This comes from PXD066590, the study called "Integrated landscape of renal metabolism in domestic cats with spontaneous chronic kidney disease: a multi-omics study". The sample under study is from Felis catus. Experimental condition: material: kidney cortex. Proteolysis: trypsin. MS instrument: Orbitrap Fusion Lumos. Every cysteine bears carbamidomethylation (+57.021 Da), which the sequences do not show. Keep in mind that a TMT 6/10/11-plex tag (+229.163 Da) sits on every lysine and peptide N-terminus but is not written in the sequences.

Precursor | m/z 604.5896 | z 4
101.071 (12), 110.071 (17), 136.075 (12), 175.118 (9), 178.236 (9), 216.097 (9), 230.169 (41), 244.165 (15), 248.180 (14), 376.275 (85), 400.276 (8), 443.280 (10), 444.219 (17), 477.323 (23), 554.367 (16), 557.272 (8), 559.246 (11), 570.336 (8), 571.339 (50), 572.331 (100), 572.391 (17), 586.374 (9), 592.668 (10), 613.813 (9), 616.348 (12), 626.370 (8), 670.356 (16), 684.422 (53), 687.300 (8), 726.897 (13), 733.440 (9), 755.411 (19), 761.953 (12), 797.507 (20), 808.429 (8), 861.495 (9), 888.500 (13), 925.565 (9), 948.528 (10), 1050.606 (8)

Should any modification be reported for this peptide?
None.

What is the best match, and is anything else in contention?
AAAQLLQSQAQQSGAQQTK
Certainty: firm

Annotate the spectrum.
376.275 → y1
477.323 → y2
733.440 → y4
861.495 → y6
948.528 → y7
443.280 → b3
571.339 → b4
684.422 → b5
797.507 → b6
925.565 → b7
216.097 → internal-SGA
101.071 → imm. Q
230.169 → cleaved tag